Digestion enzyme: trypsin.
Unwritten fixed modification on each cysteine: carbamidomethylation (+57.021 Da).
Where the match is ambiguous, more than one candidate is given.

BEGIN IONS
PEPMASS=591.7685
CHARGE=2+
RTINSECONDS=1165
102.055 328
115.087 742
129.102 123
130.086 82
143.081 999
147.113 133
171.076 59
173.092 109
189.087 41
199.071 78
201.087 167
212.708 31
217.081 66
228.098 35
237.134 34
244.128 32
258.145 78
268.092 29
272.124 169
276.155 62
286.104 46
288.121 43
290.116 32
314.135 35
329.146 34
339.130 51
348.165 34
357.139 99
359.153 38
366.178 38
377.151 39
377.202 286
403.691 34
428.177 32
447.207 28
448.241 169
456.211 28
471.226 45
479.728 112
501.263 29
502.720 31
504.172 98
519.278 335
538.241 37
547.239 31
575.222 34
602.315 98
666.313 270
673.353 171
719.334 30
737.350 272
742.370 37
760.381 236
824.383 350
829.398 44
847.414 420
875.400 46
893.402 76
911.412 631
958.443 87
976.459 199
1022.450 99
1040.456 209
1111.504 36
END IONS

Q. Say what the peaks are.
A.
102.055,imm(E)
115.087,a2
129.102,y1-H2O
130.086,y1-NH3
143.081,b2
147.113,y1
173.092,internal AT
189.087,internal ES-CO
199.071,internal ES-H2O
201.087,internal AE
217.081,internal ES
244.128,a3
258.145,y2-H2O
272.124,b3
276.155,y2
288.121,internal AES
290.116,internal AM(+15.99)A
359.153,b4
377.151,internal SAM(+15.99)A
377.202,y3
403.691,y8-H2O^2
428.177,b5-H2O
447.207,y9-H2O^2
448.241,y4
456.211,y9^2
501.263,y5-H2O
519.278,y5
547.239,y11-H2O^2
602.315,y6-CH4SO
666.313,y6
673.353,y7-CH4SO
719.334,y7-H2O
737.350,y7
760.381,y8-CH4SO
824.383,y8
847.414,y9-CH4SO
893.402,y9-H2O
911.412,y9
976.459,y10-CH4SO
1022.450,y10-H2O
1040.456,y10
1111.504,y11

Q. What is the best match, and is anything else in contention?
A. AAESSAM(+15.99)AATEK, probability 99%

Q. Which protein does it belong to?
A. NADH dehydrogenase [ubiquinone] 1 alpha subcomplex subunit 7 (Ndufa7, Q9Z1P6), residues 81 to 92.

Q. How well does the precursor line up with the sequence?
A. The calculated m/z comes out at 591.7690, for an error of -0.8 ppm.